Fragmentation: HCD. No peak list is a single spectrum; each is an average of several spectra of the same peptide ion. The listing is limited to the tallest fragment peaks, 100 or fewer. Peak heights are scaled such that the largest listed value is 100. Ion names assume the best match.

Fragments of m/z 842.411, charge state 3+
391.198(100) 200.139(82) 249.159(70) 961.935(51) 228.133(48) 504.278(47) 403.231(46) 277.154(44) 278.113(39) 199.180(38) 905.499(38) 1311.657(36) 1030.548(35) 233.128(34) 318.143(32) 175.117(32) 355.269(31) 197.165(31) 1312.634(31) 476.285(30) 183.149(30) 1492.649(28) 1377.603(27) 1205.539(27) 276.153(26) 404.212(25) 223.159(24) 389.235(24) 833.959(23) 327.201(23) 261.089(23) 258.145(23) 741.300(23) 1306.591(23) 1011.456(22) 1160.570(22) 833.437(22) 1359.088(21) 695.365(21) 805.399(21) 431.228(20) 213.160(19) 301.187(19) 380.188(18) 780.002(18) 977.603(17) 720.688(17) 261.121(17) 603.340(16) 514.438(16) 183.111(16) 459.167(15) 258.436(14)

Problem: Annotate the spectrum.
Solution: 391.198 is b3+, 249.159 is a2+, 961.935 is y17++, 504.278 is b4+, 277.154 is b2+, 318.143 is PYG internal, 476.285 is a4+, 1492.649 is y13+, 1377.603 is y12+, 1205.539 is y10+, 276.153 is y2+, 389.235 is y3+, 327.201 is NIV internal, 258.145 is y2-H2O+, 1306.591 is y11+, 1011.456 is y8+, 805.399 is b15-H2O++, 431.228 is PYGI internal, 603.340 is b5+

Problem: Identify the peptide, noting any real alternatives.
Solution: {"LYNIVPYGIDATGHIDY[Nitro]ADLEK": 0.98}